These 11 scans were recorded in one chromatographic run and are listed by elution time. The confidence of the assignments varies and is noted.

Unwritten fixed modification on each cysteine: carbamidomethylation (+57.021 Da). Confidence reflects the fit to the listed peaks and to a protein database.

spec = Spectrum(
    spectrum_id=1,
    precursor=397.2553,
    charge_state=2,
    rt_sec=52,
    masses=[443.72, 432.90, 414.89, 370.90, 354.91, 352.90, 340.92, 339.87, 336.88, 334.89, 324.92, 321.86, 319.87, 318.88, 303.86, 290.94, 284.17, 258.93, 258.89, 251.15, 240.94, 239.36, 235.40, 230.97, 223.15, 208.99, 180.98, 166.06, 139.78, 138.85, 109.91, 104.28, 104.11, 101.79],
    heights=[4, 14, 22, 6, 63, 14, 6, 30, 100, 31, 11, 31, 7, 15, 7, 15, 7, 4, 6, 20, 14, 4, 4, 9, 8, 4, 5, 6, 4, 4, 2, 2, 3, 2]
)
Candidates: unidentified

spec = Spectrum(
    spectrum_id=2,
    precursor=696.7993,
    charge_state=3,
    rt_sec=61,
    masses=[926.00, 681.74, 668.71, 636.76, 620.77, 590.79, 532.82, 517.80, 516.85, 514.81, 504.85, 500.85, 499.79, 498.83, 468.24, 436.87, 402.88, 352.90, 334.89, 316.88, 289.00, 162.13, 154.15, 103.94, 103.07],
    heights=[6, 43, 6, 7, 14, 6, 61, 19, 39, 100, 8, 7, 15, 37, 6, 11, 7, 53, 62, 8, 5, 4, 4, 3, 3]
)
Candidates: unidentified

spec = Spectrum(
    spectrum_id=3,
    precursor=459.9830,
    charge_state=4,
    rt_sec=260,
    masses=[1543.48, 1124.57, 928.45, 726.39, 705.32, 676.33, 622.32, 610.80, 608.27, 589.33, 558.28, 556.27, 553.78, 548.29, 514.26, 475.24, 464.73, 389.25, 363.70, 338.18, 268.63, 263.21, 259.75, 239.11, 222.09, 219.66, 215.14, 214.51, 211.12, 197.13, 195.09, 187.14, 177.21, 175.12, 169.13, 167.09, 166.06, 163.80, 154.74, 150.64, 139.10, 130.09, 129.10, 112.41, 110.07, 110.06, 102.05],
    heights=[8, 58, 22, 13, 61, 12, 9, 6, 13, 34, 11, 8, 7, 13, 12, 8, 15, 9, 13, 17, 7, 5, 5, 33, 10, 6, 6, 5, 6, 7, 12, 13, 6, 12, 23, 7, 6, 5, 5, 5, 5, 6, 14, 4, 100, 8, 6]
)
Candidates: not identified

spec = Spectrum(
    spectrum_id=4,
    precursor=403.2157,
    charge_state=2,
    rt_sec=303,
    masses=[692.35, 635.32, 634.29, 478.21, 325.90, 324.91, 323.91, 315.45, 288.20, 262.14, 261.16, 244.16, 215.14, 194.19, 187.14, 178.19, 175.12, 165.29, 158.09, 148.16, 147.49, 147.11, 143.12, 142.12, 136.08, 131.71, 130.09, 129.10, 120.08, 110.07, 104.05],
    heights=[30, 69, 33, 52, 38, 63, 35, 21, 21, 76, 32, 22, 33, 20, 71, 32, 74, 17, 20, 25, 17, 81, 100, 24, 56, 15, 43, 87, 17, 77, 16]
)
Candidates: unknown

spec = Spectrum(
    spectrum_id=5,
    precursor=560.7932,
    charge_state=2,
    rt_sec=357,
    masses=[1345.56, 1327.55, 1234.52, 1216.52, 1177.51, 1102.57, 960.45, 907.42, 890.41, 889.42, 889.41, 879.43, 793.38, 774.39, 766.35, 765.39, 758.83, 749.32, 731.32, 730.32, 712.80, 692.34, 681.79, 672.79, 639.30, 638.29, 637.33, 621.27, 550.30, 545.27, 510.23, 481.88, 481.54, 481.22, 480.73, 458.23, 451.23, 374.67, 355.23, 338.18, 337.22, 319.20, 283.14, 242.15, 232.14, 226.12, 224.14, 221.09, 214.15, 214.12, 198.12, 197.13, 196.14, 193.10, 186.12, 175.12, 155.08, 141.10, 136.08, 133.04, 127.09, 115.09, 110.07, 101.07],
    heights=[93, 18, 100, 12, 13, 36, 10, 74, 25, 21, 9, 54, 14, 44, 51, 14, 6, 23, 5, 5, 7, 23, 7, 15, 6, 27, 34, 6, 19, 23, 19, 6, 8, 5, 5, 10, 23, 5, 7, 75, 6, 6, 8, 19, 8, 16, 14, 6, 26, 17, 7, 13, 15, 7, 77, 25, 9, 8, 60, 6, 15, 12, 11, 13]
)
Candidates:
#1 QLIQQGDYR (fairly confident, 90%)
Elemental formula: C48H77N15O16
Calculated monoisotopic mass: 1119.5673 Da
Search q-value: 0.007
Assigned peaks:
338.18 → y2+
136.08 → immonium Y
879.43 → y7+
766.35 → y6+
638.29 → y5+
214.15 → a2+
175.12 → y1+
749.32 → y6-NH3+
510.23 → y4+
242.15 → b2+
765.39 → b7-H2O+
224.14 → b2-H2O+
101.07 → a1+
355.23 → b3+
337.22 → b3-H2O+
621.27 → y5-NH3+
374.67 → y6-H2O++

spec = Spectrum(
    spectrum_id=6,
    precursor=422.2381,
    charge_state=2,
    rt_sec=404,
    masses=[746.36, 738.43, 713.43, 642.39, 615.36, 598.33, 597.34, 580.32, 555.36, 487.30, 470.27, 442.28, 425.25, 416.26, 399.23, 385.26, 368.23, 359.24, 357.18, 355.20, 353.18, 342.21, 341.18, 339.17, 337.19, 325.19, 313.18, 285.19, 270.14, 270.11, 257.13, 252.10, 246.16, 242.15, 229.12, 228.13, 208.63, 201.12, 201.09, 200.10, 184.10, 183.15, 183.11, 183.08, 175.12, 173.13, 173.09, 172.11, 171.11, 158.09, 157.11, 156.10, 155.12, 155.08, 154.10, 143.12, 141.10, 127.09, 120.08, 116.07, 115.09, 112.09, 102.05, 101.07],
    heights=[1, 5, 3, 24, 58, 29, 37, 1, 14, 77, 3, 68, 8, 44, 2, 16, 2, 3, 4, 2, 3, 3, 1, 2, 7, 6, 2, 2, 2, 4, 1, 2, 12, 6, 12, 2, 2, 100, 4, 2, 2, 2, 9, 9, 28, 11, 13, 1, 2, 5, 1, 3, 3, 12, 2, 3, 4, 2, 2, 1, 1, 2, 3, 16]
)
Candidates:
#1 DLQAGLAR (fairly confident, 95%)
Elemental formula: C35H62N12O12
Calculated monoisotopic mass: 842.4610 Da
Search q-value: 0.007
Assigned peaks:
201.12 → a2+
487.30 → y5+
615.36 → y6+
416.26 → y4+
175.12 → y1+
101.07 → immonium Q
246.16 → y2+
229.12 → b2+
242.15 → internal LQ
158.09 → y1-NH3+
357.18 → b3+
470.27 → y5-NH3+
359.24 → y3+
143.12 → internal GL-CO
342.21 → y3-NH3+
399.23 → y4-NH3+
200.10 → internal QA
313.18 → internal LQA
171.11 → internal GL
208.63 → y4++
112.09 → immonium R-NH3
339.17 → b3-H2O+
172.11 → internal QA-CO
157.11 → y1-H2O+
257.13 → internal QAG

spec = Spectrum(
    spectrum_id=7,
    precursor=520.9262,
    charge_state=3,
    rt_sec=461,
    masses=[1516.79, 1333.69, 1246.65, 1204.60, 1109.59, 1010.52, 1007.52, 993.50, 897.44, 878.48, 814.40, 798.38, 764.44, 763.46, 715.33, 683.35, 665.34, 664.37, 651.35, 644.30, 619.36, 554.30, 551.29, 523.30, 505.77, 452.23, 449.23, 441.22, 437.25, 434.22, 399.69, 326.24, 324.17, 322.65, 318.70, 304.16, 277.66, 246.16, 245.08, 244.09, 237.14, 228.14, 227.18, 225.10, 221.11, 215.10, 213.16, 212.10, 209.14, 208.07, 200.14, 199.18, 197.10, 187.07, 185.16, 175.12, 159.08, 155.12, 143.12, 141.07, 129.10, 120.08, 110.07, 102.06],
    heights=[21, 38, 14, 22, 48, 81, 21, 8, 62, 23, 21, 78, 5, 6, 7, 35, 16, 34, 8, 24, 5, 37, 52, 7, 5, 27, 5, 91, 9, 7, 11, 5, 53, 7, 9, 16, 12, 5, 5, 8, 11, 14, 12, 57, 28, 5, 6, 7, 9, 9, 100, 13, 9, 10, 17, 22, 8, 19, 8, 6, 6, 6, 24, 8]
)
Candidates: unknown

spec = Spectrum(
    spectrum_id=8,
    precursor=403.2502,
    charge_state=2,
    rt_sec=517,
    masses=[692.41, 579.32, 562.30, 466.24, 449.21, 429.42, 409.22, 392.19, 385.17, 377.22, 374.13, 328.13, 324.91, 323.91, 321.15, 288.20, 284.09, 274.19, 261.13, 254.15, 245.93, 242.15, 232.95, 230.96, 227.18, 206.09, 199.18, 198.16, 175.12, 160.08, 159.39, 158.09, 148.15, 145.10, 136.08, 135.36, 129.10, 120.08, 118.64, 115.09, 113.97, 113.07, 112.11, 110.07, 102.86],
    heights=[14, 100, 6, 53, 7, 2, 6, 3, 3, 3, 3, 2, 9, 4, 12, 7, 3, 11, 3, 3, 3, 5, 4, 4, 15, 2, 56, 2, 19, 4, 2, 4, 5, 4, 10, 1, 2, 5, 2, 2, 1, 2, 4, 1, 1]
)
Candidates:
#1 LLIGAYR (leaning, 75%)
#2 ILLGAYR (doubtful, 10%)
These differ only by I and L, which have the same mass.
Assigned peaks, taking the likeliest candidate:
579.32 → y5+
199.18 → a2+
466.24 → y4+
175.12 → y1+
227.18 → b2+
692.41 → y6+
321.15 → y2-NH3+
136.08 → immonium Y
449.21 → y4-NH3+
409.22 → y3+
562.30 → y5-NH3+
242.15 → internal IGA
158.09 → y1-NH3+
392.19 → y3-NH3+

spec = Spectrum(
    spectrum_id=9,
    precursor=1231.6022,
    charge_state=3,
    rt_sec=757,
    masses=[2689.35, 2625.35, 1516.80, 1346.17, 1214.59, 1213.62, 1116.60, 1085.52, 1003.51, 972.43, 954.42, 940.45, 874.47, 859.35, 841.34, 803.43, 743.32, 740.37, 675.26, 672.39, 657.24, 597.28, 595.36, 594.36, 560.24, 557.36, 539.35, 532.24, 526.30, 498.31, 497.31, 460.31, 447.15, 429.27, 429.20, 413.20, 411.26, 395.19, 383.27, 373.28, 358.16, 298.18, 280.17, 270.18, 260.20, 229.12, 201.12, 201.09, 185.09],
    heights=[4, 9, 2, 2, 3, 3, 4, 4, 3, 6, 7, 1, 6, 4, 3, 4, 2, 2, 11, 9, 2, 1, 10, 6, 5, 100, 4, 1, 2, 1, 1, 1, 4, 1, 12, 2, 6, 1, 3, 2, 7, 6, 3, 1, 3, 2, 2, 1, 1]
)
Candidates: unassigned

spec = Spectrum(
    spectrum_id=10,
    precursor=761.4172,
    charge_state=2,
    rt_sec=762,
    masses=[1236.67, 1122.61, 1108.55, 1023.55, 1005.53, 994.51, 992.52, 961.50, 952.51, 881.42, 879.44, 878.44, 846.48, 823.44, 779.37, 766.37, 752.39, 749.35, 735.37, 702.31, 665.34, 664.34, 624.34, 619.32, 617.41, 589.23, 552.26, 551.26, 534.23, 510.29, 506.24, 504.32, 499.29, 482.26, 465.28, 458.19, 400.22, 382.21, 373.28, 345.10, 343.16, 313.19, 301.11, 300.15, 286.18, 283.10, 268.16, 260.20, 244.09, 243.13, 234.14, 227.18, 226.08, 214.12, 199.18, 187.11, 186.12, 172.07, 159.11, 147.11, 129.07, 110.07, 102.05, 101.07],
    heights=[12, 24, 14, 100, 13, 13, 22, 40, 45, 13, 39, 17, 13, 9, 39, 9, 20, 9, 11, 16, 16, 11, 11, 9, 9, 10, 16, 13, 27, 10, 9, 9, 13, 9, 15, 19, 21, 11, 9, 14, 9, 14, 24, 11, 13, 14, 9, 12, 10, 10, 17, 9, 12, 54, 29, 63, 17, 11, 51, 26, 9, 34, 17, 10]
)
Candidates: unknown

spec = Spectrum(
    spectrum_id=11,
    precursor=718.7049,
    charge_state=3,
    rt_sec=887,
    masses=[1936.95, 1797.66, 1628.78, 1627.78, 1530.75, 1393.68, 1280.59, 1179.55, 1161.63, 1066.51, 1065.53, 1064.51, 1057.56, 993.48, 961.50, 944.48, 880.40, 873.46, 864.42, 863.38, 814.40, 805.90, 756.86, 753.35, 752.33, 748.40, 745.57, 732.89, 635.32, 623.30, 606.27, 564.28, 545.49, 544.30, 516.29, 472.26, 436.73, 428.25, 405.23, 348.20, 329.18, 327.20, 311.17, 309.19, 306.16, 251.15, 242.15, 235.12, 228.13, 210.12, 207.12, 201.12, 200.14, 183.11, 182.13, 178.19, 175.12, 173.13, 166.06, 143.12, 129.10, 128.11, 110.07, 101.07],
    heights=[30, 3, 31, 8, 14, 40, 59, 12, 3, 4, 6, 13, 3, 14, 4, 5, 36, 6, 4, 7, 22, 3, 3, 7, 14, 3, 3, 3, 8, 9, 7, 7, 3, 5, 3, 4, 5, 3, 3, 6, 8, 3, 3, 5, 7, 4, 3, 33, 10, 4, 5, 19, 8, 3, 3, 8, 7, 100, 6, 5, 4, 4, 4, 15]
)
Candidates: no reliable match

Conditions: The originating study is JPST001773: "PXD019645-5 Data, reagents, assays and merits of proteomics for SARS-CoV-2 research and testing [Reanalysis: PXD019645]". The proteins underwent trypsin digestion. The mass spectrometer was Orbitrap Fusion Lumos.